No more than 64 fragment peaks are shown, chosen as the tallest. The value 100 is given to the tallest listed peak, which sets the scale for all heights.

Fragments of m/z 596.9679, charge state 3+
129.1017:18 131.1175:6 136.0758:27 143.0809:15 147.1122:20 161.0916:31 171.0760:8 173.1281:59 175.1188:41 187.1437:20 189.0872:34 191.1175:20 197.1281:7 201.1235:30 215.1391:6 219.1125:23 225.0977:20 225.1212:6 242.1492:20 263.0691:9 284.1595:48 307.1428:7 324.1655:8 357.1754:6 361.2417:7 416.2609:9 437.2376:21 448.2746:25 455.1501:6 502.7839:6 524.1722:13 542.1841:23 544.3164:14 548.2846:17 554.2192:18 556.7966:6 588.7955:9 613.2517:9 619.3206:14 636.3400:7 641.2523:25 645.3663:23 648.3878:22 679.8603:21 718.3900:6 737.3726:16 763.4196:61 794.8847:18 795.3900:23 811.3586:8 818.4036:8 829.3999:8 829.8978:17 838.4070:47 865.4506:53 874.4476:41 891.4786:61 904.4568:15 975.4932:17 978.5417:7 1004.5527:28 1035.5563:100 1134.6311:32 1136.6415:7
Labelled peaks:
- 136.0758: imm(Y)
- 173.1281: a2
- 175.1188: y1
- 201.1235: b2
- 324.1655: int(SHV)
- 416.2609: y3
- 455.1501: int(N[Deamidated]DSH)
- 544.3164: y4
- 636.3400: y11++
- 645.3663: y5
- 679.8603: y12++
- 737.3726: y13++
- 794.8847: y14++
- 795.3900: y14++ iso1
- 811.3586: b8
- 829.3999: y15-H2O++
- 829.8978: y15-NH3++
- 838.4070: y15++
- 865.4506: y7
- 978.5417: y8
- 1035.5563: y9
- 1134.6311: y10
Possible identities: {"ISN[Deamidated]DSHVGLGYTQQLR": "confident"}
Precursor mass error: +0.9 ppm
Intensity explained: 42%
Bond coverage: 13 of 15
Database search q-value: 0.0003
Protein: Voltage-dependent anion-selective channel protein 2 (TRIADDRAFT_38158, B3S657)
Measured neutral mass: 1787.882 Da
Order not fixed by the main ion series: G10-Y11, Q14-L15

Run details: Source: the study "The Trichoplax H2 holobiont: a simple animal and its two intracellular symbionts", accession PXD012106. The sample originates from Trichoplax sp. H2. Sample conditions: material: whole animals. Digestion was done with trypsin. Data were collected with HCD fragmentation on Q Exactive.